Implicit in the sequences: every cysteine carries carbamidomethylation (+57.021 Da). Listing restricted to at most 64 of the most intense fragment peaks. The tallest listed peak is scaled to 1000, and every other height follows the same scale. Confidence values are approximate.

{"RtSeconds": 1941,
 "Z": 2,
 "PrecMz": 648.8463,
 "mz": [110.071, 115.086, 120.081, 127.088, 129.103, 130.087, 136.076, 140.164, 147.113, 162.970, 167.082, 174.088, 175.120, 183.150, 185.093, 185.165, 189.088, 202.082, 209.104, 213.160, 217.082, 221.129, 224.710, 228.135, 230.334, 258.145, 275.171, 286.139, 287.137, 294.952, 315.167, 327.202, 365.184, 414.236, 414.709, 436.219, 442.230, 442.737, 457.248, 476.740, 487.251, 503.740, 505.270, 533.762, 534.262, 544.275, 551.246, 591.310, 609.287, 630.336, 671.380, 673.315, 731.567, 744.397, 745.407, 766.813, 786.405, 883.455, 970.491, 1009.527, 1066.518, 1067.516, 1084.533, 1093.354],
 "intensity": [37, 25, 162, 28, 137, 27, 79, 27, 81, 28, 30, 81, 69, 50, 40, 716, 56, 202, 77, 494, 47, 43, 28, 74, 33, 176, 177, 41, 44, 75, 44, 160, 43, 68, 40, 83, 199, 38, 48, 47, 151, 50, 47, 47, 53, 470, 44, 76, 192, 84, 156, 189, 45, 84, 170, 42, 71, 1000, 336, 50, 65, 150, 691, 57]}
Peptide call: VLNSPLEGPDQK, very strong
Modifications: none; Formula: C56H93N15O20; Theoretical neutral mass: 1295.6721 Da; Precursor mass error: +4.6 ppm; Share of listed intensity explained: 75%; Bonds covered: 9 of 11; Measured neutral mass: 1295.678 Da; Order not shown by the fragments: V1-L2, P9-D10
Fragment annotation: 129.103 [y1-18]; 130.087 [y1-17]; 147.113 [y1]; 167.082 [int. SP-18]; 174.088 [int. NS-28]; 185.093 [int. SP]; 185.165 [a2]; 202.082 [int. NS]; 213.160 [b2]; 228.135 [int. LN]; 258.145 [y2-17]; 275.171 [y2]; 315.167 [int. LNS]; 327.202 [b3]; 414.236 [b4]; 442.230 [y8(2+)]; 476.740 [y9-18(2+)]; 487.251 [y4]; 533.762 [y10-18(2+)]; 534.262 [y10-17(2+)]; 544.275 [y5]; 609.287 [int. PLEGPD]; 673.315 [y6]; 786.405 [y7]; 883.455 [y8]; 970.491 [y9]; 1066.518 [y10-18]; 1067.516 [y10-17]; 1084.533 [y10]

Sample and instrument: Sample species: Homo sapiens. Fragmentation method: HCD.